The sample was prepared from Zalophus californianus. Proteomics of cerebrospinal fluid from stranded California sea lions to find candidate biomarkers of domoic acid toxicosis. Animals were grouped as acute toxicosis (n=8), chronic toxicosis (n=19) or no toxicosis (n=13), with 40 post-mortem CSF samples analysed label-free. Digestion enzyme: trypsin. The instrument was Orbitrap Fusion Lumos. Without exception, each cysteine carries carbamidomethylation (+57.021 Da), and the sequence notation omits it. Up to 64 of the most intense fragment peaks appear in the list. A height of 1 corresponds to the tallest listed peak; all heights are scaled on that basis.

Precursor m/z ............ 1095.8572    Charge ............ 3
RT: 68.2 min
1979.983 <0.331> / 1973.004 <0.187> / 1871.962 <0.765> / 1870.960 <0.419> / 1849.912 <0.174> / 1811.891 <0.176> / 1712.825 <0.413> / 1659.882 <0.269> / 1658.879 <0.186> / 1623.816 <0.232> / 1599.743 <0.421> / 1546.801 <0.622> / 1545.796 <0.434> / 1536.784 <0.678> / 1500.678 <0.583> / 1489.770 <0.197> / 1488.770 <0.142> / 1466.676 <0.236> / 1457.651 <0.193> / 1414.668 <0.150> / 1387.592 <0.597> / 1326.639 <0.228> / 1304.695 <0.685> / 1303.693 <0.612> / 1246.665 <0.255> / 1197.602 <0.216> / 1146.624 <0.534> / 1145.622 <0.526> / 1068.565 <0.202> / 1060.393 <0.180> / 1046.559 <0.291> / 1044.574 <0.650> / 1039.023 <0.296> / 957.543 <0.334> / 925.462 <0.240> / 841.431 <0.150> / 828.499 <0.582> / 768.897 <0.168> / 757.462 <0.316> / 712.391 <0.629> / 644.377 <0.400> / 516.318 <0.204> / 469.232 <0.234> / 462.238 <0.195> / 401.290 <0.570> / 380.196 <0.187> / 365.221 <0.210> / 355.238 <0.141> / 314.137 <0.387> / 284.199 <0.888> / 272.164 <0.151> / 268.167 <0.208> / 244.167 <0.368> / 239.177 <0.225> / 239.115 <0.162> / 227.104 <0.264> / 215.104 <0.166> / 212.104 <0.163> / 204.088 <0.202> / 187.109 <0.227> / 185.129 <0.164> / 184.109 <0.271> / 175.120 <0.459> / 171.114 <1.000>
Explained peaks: 175.120 y1 +R | 401.290 y3 +II | 516.318 y4 +D | 644.377 y5 +Q | 757.462 y6 +I | 828.499 y7 +A | 957.543 y8 +E | 1044.574 y9 +S | 1145.622 y10 +T | 1246.665 y11 +T | 1303.693 y12 +G | 1488.770 y14 +GQ | 1545.796 y15 +G | 1658.879 y16 +I | 1870.960 y18 +PD | 171.114 b2 +AV | 284.199 b3 +L | 355.238 b4 +A | 272.164 internal-LAS | 314.137 internal-TPD | 1146.624 y10 isotope | 1304.695 y12 isotope | 1489.770 y14 isotope | 1546.801 y15 isotope | 1659.882 y16 isotope | 1871.962 y18 isotope
Sequence: AVLASMDNENMHTPDIGGQGTTSEAIQDIIR picked at isotope +1
Confidence: 55%
Close rivals: AVLASMDNEN[+0.9840]MHTPDIGGQGTTSEAIQDIIR - 15%; AVLASMDN[+0.9840]ENMHTPDIGGQGTTSEAIQDIIR - 15%
Source protein: Isocitrate dehydrogenase [NAD] subunit, mitochondrial (IDH3G, A0A6J2E9D6)
Position in protein: 350-380
Measured neutral mass: 3284.550 Da (M+1 peak)